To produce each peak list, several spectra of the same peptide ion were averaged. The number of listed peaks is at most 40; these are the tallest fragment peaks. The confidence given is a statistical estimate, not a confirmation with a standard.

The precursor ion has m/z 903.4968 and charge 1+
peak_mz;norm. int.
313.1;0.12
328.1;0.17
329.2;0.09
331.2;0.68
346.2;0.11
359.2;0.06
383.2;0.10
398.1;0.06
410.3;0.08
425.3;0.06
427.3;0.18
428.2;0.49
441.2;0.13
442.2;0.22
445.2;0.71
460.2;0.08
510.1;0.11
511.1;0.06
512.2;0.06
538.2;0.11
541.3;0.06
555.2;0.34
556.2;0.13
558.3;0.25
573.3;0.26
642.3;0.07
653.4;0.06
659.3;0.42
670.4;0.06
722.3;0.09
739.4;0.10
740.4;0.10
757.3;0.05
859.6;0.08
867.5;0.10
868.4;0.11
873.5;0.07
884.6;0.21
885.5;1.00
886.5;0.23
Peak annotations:
331.2 y3+ +PSK
445.2 y4+ +N
558.3 y5+ +I
659.3 y6+ +T
346.2 b3+ +MLT
573.3 b5+ +IN
427.3 y4-H2O+
428.2 y4-NH3+
441.2 b4-H2O+
555.2 b5-H2O+
739.4 b7-H2O+
885.5 prec-H2O+
556.2 b5-H2O+ isotope
Best match: MLTINPSK
Est. probability: 99%
Mods: none | Calculated mass: 902.4895 Da | Bonds covered: 4 of 7 | Protein match: Calcium/calmodulin-dependent protein kinase type II subunit alpha (Camk2a, P11275) | Residues: 251-258 | Taxon: Rattus norvegicus

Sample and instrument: Organism: Rattus norvegicus. Peptides were fragmented with CID. MS2 resolution: low (0.5 m/z tolerance).